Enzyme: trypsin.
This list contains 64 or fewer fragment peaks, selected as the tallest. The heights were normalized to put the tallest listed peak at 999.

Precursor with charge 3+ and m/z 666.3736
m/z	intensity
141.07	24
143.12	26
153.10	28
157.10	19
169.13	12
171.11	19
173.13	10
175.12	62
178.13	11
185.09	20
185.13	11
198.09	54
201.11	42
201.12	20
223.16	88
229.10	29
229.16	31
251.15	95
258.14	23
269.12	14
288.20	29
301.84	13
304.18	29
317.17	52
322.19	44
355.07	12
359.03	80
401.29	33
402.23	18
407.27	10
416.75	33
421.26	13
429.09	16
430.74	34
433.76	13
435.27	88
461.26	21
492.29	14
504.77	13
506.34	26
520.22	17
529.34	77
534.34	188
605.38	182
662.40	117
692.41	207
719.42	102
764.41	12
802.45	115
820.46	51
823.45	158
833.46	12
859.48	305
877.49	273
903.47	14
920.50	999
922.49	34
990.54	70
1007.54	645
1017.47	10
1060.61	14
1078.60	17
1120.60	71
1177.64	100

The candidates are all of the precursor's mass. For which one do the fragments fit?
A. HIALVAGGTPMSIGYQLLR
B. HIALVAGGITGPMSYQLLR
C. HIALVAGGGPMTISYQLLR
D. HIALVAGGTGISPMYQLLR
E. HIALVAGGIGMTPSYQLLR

The peptide is HIALVAGGTGISPMYQLLR (D).

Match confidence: 99%
Fragment ions: 143.12 internal VA-CO, 157.10 internal SP-CO, 171.11 internal VA, 173.13 internal IS-CO, 175.12 y_1+, 185.09 internal SP, 185.13 internal IA, 201.11 internal PM-CO, 201.12 internal IS, 223.16 a_2+, 229.10 internal PM, 251.15 b_2+, 258.14 internal GIS, 288.20 y_2+, 304.18 b_3-H2O+, 322.19 b_3+, 401.29 y_3+, 407.27 a_4+, 435.27 b_4+, 506.34 a_5+, 529.34 y_4+, 534.34 b_5+, 605.38 b_6+, 662.40 b_7+, 692.41 y_5+, 719.42 b_8+, 802.45 b_9-H2O+, 823.45 y_6+, 859.48 b_10-H2O+, 877.49 b_10+, 903.47 y_7-NH3+, 920.50 y_7+, 1007.54 y_8+, 1177.64 y_10+